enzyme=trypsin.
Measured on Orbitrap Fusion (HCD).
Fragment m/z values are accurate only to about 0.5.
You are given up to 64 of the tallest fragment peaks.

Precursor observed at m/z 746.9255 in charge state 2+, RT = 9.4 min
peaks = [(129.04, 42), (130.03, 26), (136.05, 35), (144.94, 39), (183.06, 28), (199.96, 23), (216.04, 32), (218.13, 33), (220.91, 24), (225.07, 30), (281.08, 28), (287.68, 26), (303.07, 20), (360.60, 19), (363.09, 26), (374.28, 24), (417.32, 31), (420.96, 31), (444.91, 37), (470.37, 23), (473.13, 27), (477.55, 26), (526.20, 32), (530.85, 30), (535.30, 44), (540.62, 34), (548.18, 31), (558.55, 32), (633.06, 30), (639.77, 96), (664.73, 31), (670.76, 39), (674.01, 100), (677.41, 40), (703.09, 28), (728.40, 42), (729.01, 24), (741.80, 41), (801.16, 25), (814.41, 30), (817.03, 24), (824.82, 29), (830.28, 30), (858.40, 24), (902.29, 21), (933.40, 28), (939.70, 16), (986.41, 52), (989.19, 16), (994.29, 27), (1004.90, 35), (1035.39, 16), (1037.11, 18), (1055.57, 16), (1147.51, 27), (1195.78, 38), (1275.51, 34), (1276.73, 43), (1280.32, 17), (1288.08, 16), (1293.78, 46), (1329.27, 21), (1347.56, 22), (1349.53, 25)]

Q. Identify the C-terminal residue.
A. K (lysine).

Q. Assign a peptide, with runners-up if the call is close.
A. {"AQYVVTRDTIKAK": 0.90}

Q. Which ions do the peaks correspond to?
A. b12++ = 674.01, y11 = 1293.78, y1-H2O = 129.04, immonium Y = 136.05, b11 = 1275.51, y2 = 218.13, b2-NH3 = 183.06, b8 = 933.40, b10 = 1147.51, b3 = 363.09, b2 = 199.96

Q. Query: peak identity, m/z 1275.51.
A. m/z: 1275.51 | Ion: b11 | Description: the first 11 residues (AQYVVTRDTIK), charge 1+

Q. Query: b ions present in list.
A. b2, b3, b8, b10, b11 and b12.

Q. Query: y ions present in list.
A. y2 and y11.

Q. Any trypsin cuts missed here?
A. The count is 2, after R7 and K11.